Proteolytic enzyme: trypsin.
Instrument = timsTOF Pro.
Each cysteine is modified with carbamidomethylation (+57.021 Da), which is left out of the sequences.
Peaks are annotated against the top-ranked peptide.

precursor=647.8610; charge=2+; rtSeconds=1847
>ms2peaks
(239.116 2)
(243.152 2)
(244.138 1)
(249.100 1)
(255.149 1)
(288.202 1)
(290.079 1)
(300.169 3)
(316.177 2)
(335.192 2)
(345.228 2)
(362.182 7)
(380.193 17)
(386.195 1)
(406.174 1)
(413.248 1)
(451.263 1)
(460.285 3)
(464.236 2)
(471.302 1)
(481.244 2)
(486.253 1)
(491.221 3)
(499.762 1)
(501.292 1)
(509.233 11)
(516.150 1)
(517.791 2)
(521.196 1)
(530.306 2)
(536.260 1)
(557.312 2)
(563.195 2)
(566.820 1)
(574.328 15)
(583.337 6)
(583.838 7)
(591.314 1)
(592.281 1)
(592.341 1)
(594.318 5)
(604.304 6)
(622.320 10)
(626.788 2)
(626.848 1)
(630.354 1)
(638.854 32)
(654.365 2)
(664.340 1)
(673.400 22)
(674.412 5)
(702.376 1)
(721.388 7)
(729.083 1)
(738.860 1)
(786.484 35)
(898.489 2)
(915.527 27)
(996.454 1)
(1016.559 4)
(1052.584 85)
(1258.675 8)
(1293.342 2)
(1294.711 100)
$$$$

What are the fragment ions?
y2 288.20; b3-H2O 362.18; b3 380.19; y4 460.29; a4 481.24; b4-H2O 491.22; b4 509.23; y9-H2O^2+ 517.79; y5 574.33; y10^2+ 583.34; y10^2+ isotope 583.84; b5-H2O 604.30; b5 622.32; precursor-H2O^2+ 638.85; y6 673.40; b6 721.39; y7 786.48; y8-NH3 898.49; y8 915.53; y9 1052.58; precursor 1294.71

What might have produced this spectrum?
ELHELVNTALR - firm, 99%

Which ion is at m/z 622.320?
The ion b5 accounts for m/z 622.320: the first 5 residues (ELHEL), charge 1+.

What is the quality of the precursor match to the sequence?
+2.6 ppm, based on a calculated m/z of 647.8593.